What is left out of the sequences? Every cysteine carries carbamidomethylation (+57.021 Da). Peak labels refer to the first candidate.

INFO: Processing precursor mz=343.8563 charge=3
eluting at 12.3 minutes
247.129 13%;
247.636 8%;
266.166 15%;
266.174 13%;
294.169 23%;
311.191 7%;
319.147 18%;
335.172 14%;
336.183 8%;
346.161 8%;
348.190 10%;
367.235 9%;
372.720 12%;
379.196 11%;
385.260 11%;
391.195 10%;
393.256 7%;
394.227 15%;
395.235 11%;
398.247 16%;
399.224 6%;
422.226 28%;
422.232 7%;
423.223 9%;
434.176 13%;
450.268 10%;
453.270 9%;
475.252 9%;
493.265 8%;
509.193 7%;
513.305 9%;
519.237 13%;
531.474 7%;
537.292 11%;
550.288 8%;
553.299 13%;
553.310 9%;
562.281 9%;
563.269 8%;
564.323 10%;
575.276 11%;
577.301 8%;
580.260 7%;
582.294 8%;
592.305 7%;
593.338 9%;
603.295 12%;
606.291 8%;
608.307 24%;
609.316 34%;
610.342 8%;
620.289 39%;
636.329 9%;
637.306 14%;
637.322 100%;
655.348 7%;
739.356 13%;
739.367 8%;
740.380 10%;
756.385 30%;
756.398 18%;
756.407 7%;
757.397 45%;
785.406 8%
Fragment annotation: 393.256 [y3], 450.268 [y4], 294.169 [b2], 422.226 [b3], 493.265 [b4], 637.322 [b6], 475.252 [b4-H2O], 562.281 [b5-H2O], 563.269 [b5-NH3], 620.289 [b6-NH3], 266.174 [a2], 394.227 [a3]
Rank 1: RHQASGFVK
Assignment confidence: highly likely
Also possible: -
Modified residues: none; Theoretical neutral mass: 1028.5516 Da; Matched intensity: 30%; Cleavages seen: 5 of 8; Precursor neutral mass: 1028.547 Da; Stretches of unproven order: R1-H2, F7-K9

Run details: The sample is from Candidatus Lokiarchaeum ossiferum. Enzyme: trypsin. Data were collected on timsTOF HT.